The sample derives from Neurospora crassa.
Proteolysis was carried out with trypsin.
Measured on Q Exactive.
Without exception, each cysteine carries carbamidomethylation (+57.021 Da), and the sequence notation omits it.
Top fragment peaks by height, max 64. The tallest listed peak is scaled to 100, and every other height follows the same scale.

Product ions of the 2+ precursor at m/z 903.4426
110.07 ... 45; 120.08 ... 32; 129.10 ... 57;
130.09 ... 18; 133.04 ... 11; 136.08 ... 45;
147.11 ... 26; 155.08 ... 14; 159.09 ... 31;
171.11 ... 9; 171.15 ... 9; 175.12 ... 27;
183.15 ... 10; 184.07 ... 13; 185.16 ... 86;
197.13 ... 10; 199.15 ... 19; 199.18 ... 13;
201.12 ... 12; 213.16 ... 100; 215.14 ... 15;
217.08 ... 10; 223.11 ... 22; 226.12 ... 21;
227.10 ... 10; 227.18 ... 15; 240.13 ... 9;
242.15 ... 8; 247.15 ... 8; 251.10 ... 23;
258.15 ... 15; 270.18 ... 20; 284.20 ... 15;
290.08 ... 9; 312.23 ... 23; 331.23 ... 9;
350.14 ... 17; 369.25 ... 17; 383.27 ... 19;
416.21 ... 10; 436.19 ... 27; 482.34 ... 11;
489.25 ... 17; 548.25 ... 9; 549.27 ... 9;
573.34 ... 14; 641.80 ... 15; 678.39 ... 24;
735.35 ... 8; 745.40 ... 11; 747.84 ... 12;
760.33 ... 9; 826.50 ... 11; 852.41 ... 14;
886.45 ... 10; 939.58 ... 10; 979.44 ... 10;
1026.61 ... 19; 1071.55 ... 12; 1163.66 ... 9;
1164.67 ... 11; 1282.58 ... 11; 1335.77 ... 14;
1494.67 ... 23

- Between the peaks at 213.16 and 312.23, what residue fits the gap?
  Measured gap 99.07 versus residue mass 99.07: a match to valine (V).

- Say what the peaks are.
  147.11 -> y1, 436.19 -> y3, 549.27 -> y4, 735.35 -> y5, 1282.58 -> y9, 641.80 -> y9 2+, 1494.67 -> y11, 747.84 -> y11 2+, 213.16 -> b2, 312.23 -> b3, 1071.55 -> b9, 129.10 -> y1-H2O, 130.09 -> y1-NH3, 258.15 -> y2-H2O, 979.44 -> y7-H2O, 185.16 -> a2, 548.25 -> int(DERF), 760.33 -> int(PDERFD), 120.08 -> F immonium, 133.04 -> C(cam) immonium, 159.09 -> W immonium

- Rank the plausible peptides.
  VIVPDERFDWLCEK (confidence 0.90)

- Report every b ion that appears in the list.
  b2, b3 and b9.

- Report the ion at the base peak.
  At m/z 213.16: b2, corresponding to the first 2 residues (VI), charge 1+.

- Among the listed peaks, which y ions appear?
  y1, y3, y4, y5, y9 and y11.